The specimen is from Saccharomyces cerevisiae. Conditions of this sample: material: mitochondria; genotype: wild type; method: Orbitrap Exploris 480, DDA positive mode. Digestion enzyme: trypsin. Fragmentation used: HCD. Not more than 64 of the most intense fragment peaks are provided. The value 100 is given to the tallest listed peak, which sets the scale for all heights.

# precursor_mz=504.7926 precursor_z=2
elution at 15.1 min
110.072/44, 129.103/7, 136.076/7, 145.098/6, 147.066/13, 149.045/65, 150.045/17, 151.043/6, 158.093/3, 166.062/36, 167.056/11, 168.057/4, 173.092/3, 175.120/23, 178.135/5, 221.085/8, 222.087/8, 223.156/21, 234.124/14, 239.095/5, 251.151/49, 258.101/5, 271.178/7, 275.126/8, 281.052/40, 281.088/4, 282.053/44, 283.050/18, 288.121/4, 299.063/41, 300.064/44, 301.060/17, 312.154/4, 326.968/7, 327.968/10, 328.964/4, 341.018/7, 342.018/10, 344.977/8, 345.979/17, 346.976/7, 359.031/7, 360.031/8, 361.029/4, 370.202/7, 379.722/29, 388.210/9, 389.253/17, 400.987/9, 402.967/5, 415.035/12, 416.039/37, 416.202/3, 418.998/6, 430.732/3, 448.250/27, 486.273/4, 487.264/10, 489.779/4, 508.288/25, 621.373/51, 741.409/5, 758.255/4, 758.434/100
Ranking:
  IHHLVSFR (near certain)
Modifications: none | Theoretical neutral mass: 1007.5665 Da | Intensity explained: 37% | Cleavages seen: 5 of 7 | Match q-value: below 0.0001 | Protein: Cytochrome B pre-mRNA-processing protein 6 (CBP6, P07253) | Protein's organism: Saccharomyces cerevisiae | Precursor neutral mass: 1007.571 Da | Residues whose order the peaks leave open: V5-F7
Ion assignments:
758.434  y6
621.373  y5
251.151  b2
110.072  imm(H)
379.722  y6^2+
448.250  y7^2+
508.288  y4
175.120  y1
223.156  a2
388.210  b3
370.202  b3-H2O
741.409  y6-NH3
158.093  y1-NH3